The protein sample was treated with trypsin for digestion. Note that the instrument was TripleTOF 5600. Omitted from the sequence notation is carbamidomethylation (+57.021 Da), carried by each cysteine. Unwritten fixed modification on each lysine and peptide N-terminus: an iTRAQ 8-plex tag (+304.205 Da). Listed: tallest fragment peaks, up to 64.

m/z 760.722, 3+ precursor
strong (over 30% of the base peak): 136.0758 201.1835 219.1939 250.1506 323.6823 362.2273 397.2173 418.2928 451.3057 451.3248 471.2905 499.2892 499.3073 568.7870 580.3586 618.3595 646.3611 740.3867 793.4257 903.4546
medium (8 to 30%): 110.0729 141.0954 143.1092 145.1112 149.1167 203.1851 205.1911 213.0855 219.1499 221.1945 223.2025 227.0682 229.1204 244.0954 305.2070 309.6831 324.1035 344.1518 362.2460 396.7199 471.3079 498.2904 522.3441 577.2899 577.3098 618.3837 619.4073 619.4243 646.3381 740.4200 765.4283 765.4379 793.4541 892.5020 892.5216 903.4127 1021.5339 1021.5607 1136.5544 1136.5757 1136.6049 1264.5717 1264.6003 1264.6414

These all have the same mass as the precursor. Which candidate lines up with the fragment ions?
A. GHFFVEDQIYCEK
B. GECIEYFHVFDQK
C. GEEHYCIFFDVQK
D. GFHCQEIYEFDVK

A. Count of matched b and y ions: 16 for A, 2 for B, 2 for C and 4 for D.

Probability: 0.99
Identified fragments: [(451.32, "y1"), (580.36, "y2"), (740.39, "y3"), (903.45, "y4"), (362.23, "b1"), (499.29, "b2"), (250.15, "b2(2+)"), (646.36, "b3"), (323.68, "b3(2+)"), (793.43, "b4"), (397.22, "b4(2+)"), (892.50, "b5"), (1021.53, "b6"), (1136.58, "b7"), (568.79, "b7(2+)"), (1264.64, "b8"), (471.29, "a2"), (618.36, "a3"), (765.44, "a4"), (324.10, "int YC"), (110.07, "H immonium"), (136.08, "Y immonium")]